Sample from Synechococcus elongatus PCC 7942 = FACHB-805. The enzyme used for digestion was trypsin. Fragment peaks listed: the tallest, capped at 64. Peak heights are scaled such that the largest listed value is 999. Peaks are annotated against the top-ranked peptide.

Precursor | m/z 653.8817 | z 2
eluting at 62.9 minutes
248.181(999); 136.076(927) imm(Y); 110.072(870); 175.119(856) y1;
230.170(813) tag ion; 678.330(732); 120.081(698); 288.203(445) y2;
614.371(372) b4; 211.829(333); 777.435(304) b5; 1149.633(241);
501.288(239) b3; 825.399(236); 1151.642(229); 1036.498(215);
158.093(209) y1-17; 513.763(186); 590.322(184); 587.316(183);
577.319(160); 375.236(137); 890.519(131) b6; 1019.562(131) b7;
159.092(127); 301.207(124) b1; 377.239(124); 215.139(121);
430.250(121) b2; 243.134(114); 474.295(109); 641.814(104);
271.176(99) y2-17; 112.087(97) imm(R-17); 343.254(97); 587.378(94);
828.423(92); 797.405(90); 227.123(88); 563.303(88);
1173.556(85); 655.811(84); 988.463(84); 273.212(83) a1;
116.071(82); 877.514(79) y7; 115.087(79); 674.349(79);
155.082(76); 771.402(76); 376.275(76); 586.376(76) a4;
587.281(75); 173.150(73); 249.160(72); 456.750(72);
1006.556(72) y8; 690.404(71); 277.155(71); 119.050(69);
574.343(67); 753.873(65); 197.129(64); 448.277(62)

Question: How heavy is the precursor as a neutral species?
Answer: Take the m/z, subtract 1.00728, multiply what remains by 2, and you get 1305.749 Da.

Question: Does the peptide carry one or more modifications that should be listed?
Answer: Yep: a TMT 6/10/11-plex tag on the N-terminus.

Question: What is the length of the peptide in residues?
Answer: The peptide has 9 residues.

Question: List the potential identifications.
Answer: [+229.1629]-AEAIYLELR (confident)